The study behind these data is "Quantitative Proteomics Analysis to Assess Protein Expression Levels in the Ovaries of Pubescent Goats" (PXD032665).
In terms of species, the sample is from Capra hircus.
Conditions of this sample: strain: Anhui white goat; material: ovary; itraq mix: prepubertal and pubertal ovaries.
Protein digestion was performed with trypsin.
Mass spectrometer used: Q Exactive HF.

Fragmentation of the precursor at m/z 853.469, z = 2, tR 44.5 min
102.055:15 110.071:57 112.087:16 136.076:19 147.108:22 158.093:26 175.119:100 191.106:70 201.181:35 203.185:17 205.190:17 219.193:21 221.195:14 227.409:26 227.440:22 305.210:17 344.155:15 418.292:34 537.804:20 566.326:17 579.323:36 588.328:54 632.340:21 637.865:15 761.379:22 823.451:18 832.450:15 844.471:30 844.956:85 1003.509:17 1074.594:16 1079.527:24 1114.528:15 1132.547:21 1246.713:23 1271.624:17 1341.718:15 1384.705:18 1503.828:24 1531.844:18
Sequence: [iTRAQ8plex]-IRELEETVAGER
Confidence: 0.99
Other possibilities: none
Modified residues: an iTRAQ 8-plex tag on the N-terminus | Elemental formula: C65[13C]7H124N21[15N]O25 | Intensity explained: 58% | Bonds covered: 8 of 11 | Residues whose order the peaks leave open: L4-E5, A9-E11
Interpreted peaks: {"immonium E": 102.055, "immonium R-NH3": 112.087, "y1-NH3": 158.093, "y1": 175.119, "cleaved tag": 305.210, "y3-NH3": 344.155, "b1": 418.292, "b6(2+)": 537.804, "b7-H2O(2+)": 579.323, "b7(2+)": 588.328, "y6": 632.340, "b8(2+)": 637.865, "y7": 761.379, "parent-H2O(2+)": 844.471, "parent-NH3(2+)": 844.956, "y9": 1003.509, "b6": 1074.594, "y10-H2O": 1114.528, "y10": 1132.547, "y11-NH3": 1271.624, "a11": 1503.828, "b11": 1531.844}